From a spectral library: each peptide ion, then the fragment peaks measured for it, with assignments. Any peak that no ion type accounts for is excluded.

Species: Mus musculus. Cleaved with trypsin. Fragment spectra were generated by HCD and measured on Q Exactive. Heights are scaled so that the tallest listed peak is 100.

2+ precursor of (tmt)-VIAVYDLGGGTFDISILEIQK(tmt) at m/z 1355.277
120.081	4	imm F
136.076	3	imm Y
173.128	1	int IS-28
185.128	2	int IA
201.123	3	int IS
230.170	100	cleaved tag
243.134	2	int LE
279.097	1	int YD
284.196	1	int IAV
301.244	38	a1
329.238	71	b1
364.149	1	int TFD
376.276	21	y1
378.166	1	int VYD
414.328	8	a2
442.322	55	b2
443.250	1	int SILE
449.203	1	int AVYD
485.365	6	a3
486.323	3	y2-18
487.306	5	y2-17
504.334	18	y2
513.360	76	b3
584.433	6	a4
612.428	37	b4
617.418	16	y3
728.448	1	y4-18
746.460	7	y4
775.491	7	b5
859.544	9	y5
890.518	35	b6
972.629	2	y6
975.611	1	a7
1003.603	6	b7
1059.661	5	y7
1117.646	2	b9
1172.743	4	y8
1174.662	1	b10
1537.799	1	b13
Confidence in the match: 0.99